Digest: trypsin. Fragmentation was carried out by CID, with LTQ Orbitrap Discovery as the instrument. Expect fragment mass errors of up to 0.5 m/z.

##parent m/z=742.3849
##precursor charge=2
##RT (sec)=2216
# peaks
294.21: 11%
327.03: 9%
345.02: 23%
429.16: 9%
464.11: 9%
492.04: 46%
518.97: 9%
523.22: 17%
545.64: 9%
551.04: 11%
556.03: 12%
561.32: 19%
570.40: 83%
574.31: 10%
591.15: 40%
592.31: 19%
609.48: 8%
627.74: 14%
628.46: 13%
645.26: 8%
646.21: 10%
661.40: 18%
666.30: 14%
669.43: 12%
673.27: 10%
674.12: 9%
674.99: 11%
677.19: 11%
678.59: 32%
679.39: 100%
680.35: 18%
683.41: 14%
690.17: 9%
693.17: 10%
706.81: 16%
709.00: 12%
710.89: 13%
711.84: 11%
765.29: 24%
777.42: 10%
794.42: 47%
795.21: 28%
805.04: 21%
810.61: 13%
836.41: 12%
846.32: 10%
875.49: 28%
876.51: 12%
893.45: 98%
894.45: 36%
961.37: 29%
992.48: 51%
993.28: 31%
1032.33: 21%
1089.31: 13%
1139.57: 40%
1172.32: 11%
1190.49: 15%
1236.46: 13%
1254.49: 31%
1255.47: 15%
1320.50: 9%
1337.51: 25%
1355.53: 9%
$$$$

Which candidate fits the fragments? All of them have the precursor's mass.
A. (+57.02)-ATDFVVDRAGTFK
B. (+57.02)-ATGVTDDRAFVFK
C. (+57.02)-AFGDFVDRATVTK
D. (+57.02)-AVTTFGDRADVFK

A, which is (+57.02)-ATDFVVDRAGTFK.

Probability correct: 90%
Fragment ions:
294.21 y2 +FK
523.22 y5 +AGT
679.39 y6 +R
794.42 y7 +D
893.45 y8 +V
992.48 y9 +V
1139.57 y10 +F
570.40 y10^2
1254.49 y11 +D
627.74 y11^2
1355.53 y12 +T
678.59 y12^2
345.02 b3 +(+57.02)-ATD
492.04 b4 +F
591.15 b5 +V
690.17 b6 +V
961.37 b8 +DR
1032.33 b9 +A
1089.31 b10 +G
1190.49 b11 +T
1337.51 b12 +F
1236.46 y11-H2O
327.03 b3-H2O
1172.32 b11-H2O
1320.50 b12-NH3
464.11 a4
669.43 b12^2 or y12-H2O^2
592.31 b5 isotope
680.35 y6 isotope
894.45 y8 isotope
993.28 y9 isotope
1255.47 y11 isotope